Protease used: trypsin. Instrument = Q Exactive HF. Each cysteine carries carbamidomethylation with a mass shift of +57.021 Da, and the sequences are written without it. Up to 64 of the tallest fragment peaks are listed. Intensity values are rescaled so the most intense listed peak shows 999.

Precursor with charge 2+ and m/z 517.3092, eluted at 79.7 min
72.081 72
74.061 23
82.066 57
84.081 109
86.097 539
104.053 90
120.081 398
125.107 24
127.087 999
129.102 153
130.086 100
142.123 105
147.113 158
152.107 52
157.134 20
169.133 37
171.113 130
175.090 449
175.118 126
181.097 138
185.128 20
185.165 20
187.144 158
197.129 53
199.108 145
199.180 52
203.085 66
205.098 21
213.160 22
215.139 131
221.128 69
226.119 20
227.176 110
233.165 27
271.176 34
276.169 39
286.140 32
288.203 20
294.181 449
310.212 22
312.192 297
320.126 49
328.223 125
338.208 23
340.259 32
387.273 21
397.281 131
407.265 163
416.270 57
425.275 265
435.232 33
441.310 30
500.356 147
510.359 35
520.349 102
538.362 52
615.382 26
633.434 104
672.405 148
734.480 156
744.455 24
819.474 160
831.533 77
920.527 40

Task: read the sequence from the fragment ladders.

With a charge of 2+, the precursor at m/z 517.3092 amounts to 1032.604 Da as a neutral molecule.

y ions read from the C-terminal end; the starting point is water plus a proton (19.018):
y1 147.113: +128.095 = K
y2 294.181: +147.068 = F
y3 407.265: +113.084 = L/I
y4 520.349: +113.084 = L/I
y5 633.434: +113.085 = L/I
y6 734.480: +101.046 = T
y7 831.533: +97.053 = P
Beyond the last y ion, up to the whole peptide (MH+): 202.08 = perhaps A + M, or D + S, or T + T (order unknown)

What the steps support is (202.08 Da)PTLLLFK; they leave the rest open. Mass does not tell L from I, so L stands for either.

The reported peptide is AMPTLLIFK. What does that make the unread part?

202.08 = AM (calculated 202.078)
Its calculated mass is 1032.604 Da, and the precursor gives 1032.604.

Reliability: secure, 99%
Identified fragments:
* 86.097 = Imm-L/I
* 175.090 = a2
* 294.181 = y2
* 120.081 = Imm-F
* 312.192 = internal PTL
* 425.275 = internal PTLL
* 407.265 = y3
* 147.113 = y1
* 734.480 = y6
* 129.102 = y1-H2O
* 328.223 = internal TLL
* 84.081 = Imm-K-NH3
* 633.434 = y5
* 520.349 = y4
* 130.086 = y1-NH3
* 104.053 = Imm-M
* 831.533 = y7
* 203.085 = b2
* 416.270 = y7²⁺
* 538.362 = internal PTLLI
* 276.169 = y2-H2O
* 340.259 = internal LLI
* 441.310 = internal TLLI
* 74.061 = Imm-T
* 310.212 = internal TLL-H2O